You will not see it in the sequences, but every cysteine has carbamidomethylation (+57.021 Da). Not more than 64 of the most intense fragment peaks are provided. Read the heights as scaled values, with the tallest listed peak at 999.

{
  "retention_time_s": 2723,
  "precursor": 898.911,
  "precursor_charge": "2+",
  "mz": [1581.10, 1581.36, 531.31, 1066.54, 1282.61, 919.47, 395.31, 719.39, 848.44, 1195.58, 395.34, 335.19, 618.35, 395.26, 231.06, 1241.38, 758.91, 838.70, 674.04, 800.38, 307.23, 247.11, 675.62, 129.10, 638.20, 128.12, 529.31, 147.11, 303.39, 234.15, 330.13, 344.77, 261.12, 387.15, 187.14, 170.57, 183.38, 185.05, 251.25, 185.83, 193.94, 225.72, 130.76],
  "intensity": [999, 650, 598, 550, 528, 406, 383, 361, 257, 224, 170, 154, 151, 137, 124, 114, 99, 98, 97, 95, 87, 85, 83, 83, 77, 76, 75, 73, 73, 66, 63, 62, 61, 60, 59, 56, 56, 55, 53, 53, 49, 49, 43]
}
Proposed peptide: N(deam)DVGQSEFAETSPVSTK
Probability: 98%
Modified residues: deamidation on N1
Chemical formula: C75H117N19O32
Neutral mass: 1795.807 Da
Peaks accounted for: 129.10 y1-H2O, 147.11 y1, 231.06 b2, 330.13 b3, 335.19 y3, 387.15 b4, 531.31 y5, 618.35 y6, 719.39 y7, 848.44 y8, 919.47 y9, 1066.54 y10, 1195.58 y11, 1282.61 y12

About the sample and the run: The sample under study is from Schistosoma mansoni. Conditions of this sample: material: esophageal fragment of adult worm; time: adult, 45 days after mouse infection. The enzyme used for digestion was trypsin. Run on Q Exactive HF.